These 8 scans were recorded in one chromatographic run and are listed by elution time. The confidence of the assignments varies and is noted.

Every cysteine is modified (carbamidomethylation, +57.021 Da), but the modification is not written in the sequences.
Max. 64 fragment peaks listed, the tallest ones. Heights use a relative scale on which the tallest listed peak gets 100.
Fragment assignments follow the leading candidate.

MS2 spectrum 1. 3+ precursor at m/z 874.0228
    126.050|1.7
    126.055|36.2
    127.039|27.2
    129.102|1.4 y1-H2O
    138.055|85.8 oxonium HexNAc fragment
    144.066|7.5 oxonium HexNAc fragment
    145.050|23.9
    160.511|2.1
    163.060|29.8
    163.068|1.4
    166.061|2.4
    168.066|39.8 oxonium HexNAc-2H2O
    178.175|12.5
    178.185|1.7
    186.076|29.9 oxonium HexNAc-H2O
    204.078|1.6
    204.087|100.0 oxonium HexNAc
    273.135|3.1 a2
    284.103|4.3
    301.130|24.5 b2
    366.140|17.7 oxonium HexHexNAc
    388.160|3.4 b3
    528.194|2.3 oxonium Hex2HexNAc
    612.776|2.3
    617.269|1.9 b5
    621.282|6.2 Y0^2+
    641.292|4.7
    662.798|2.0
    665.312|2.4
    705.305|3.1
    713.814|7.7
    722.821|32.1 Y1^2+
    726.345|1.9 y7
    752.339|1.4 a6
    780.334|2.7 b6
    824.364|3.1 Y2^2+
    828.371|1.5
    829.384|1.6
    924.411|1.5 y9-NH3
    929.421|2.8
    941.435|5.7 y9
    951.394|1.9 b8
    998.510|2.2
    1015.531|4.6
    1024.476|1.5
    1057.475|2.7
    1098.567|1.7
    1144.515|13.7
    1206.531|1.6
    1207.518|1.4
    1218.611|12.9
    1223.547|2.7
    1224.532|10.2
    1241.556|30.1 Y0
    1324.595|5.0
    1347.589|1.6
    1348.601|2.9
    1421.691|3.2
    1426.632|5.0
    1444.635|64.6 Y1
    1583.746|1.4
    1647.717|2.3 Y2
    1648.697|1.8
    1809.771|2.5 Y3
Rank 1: YHSQTYGNGSK, glycosylated (about 1378 Da of glycan, composition uncertain)
Estimated confidence: 0.90

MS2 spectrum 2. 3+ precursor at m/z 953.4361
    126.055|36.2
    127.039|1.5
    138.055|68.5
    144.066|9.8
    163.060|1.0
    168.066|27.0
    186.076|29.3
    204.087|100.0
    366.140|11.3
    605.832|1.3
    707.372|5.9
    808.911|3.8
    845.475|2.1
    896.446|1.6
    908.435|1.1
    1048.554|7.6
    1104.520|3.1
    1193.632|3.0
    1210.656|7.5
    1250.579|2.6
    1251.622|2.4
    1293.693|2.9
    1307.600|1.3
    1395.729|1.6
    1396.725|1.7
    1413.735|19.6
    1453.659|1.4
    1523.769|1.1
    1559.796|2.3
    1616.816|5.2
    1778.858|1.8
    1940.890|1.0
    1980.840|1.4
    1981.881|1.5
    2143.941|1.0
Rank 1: unknown

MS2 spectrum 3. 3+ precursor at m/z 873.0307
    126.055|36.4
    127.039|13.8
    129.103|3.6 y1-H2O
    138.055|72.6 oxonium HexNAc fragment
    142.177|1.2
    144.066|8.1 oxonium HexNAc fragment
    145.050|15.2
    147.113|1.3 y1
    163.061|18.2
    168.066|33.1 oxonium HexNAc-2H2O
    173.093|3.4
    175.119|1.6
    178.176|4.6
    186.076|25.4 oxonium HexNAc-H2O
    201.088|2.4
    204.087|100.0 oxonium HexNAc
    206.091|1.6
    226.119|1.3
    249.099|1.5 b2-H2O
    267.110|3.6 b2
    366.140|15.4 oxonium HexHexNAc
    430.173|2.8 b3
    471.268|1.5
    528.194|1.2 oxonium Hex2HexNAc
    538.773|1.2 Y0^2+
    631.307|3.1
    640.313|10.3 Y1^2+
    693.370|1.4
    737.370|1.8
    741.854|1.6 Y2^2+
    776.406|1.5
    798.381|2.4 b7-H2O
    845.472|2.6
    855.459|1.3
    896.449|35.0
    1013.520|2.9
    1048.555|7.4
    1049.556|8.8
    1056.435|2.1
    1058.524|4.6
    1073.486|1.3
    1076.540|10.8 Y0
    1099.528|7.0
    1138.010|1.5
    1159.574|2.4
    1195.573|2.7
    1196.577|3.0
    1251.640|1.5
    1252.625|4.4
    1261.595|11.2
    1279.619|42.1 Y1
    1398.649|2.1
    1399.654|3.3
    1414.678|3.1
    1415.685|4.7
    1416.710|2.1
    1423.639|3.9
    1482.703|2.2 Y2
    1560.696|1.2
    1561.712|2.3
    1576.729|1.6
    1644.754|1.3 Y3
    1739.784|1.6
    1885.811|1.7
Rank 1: EHYLSSVN(+1540.53)K
Estimated confidence: 0.90
Stretches of unproven order: E1-H2, L4-N8

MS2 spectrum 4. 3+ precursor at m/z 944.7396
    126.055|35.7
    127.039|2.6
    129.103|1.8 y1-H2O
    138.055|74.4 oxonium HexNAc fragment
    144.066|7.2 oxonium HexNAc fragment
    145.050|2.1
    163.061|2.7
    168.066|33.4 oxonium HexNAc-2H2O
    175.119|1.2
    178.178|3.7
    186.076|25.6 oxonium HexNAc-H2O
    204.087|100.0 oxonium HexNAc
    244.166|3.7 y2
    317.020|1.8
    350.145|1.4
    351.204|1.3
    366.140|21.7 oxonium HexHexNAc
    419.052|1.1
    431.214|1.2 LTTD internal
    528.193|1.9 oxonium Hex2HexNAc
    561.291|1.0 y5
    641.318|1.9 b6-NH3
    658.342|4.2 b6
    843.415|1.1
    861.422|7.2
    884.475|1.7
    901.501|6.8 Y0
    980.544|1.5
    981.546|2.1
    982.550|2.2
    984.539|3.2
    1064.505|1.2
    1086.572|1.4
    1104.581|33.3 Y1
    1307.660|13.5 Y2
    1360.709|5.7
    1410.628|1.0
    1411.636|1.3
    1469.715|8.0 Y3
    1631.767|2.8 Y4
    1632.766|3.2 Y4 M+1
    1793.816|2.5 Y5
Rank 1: LNLTTDPK plus an N-glycan near 1931 Da; its composition is open
Estimated confidence: 0.90

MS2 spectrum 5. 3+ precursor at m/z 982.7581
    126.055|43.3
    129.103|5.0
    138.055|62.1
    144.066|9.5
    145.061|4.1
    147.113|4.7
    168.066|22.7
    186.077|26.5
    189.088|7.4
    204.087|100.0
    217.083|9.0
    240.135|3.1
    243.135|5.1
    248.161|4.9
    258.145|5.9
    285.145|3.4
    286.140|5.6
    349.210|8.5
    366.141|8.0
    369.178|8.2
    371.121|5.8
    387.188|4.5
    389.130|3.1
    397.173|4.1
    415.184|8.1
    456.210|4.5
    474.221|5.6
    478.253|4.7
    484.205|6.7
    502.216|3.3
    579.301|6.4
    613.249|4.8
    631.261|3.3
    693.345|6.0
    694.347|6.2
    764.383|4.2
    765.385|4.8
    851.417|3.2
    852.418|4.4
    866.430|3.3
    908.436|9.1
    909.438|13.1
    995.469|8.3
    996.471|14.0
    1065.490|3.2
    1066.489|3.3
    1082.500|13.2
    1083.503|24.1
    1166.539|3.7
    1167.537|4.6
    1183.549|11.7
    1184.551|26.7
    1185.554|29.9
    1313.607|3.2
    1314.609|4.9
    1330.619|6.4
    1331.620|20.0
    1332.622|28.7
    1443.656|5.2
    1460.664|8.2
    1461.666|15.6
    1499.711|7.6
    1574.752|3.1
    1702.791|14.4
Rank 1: no confident match

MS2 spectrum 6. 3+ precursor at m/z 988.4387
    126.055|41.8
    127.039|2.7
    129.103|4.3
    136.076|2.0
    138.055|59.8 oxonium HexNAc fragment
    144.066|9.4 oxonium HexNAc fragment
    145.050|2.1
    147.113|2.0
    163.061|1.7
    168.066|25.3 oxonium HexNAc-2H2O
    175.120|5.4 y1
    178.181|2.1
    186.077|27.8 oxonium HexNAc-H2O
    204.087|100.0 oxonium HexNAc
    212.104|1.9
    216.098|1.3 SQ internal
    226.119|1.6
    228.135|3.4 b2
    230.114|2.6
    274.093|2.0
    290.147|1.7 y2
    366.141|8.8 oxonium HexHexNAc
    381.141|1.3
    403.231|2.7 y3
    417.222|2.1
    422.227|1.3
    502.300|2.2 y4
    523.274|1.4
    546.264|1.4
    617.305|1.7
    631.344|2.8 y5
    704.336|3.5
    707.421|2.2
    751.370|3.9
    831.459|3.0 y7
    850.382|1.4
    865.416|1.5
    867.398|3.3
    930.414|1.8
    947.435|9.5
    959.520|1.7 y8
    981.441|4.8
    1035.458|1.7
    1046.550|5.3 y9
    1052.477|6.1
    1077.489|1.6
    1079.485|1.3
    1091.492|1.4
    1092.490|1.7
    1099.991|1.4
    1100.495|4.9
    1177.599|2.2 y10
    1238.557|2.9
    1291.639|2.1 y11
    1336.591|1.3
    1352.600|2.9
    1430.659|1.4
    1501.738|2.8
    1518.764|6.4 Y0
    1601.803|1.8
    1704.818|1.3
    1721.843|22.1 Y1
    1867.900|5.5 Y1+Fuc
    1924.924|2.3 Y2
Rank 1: VQN(+1444.53)MSQSIEVLDR
Estimated confidence: 0.90
Stretches of unproven order: V1-Q2, S7-I8

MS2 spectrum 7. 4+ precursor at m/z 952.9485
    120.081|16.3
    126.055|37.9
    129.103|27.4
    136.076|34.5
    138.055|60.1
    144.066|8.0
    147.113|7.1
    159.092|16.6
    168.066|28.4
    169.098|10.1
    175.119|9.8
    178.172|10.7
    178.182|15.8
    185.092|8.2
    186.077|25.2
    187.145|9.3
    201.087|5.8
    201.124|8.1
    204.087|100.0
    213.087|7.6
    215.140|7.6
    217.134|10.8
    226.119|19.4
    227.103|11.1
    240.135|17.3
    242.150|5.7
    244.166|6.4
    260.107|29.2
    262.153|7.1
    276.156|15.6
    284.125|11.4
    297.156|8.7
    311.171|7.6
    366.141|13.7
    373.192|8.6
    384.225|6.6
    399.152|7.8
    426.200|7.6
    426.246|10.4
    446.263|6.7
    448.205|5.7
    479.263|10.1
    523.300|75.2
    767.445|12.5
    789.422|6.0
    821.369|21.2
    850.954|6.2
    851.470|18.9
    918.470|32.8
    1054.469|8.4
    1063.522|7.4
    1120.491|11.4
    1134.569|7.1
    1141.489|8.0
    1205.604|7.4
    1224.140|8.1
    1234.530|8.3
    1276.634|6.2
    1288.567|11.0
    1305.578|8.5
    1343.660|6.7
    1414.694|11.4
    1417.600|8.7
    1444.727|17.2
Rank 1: unassigned

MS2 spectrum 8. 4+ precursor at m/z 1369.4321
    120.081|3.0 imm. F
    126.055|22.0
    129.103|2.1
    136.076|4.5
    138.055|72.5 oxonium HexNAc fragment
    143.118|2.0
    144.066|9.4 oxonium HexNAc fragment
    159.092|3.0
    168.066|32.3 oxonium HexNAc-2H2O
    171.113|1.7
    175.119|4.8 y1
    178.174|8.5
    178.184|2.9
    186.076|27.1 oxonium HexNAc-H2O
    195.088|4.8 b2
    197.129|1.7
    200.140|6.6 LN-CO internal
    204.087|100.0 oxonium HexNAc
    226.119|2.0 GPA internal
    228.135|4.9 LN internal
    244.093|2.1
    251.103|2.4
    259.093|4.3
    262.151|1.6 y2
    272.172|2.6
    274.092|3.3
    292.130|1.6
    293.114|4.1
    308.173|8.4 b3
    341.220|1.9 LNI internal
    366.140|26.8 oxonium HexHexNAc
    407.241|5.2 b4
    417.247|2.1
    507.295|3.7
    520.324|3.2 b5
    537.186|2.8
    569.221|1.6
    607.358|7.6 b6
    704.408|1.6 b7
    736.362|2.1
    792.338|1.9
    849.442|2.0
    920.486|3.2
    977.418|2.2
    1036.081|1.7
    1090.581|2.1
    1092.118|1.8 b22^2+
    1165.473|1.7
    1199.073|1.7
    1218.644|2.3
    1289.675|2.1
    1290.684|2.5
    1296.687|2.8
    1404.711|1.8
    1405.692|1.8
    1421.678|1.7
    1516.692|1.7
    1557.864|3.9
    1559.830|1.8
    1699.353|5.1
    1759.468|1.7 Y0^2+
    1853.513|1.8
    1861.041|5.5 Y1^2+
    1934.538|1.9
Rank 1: GHLVLSPPPPHTGPALISALNILEGFNLTSLVSR, glycosylated (about 1956 Da of glycan, composition uncertain), taking the precursor as the M+1 isotope peak
Estimated confidence: 0.90

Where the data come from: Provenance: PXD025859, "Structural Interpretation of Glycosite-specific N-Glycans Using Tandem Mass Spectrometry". Sample details: organism: Mus musculus; material: brain; treatment: untreated; extract: MAX glycopeptide enrichment. The peptides result from digestion with trypsin. Acquisition details: instrument Orbitrap Fusion Lumos, fragmentation HCD.